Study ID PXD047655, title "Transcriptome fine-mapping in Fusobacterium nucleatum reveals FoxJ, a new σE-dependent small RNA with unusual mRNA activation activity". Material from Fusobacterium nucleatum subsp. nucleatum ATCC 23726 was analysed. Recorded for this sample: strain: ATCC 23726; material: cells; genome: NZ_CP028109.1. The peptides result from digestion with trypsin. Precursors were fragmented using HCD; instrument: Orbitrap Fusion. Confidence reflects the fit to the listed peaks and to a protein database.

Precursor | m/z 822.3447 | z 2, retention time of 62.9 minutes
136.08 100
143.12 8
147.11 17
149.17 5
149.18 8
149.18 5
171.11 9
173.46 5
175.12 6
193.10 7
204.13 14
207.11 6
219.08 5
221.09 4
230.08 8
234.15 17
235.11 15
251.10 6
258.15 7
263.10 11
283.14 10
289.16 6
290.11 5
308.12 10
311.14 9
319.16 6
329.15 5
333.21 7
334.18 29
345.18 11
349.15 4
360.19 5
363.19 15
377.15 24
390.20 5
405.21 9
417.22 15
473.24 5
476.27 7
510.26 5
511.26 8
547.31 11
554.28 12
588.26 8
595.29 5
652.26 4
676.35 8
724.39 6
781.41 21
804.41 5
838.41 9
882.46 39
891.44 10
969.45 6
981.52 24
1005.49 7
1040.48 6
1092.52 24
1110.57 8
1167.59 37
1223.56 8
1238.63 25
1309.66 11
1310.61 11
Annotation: {"imm(Y)": 136.08, "y1": 147.11, "y2": 204.13, "a2": 235.11, "b2": 263.10, "a3": 349.15, "b3": 377.15, "y4": 390.20, "y5-CH4SO": 473.24, "y6-CH4SO": 588.26, "y6": 652.26, "y8-CH4SO": 838.41, "y9-CH4SO": 969.45, "y10-CH4SO": 1040.48}
Best hit: FDNYAMHIDM(ox)GEGK - moderate / FDNYAM(ox)HIDMGEGK - very low
Same sequence; the site is what is uncertain.
Species: Fusobacterium nucleatum
Neutral mass: 1642.675 Da
Probable co-eluting peptide: IGYSMSNSQEALESK, 2+, precursor 822.38. Ions: b2 171.11, y2 234.15, b3 334.18, y3 363.19, y4 476.27, y5 547.31, y6 676.35, y7 804.41, y8 891.44, y9 1005.49, y10 1092.52, y11 1223.56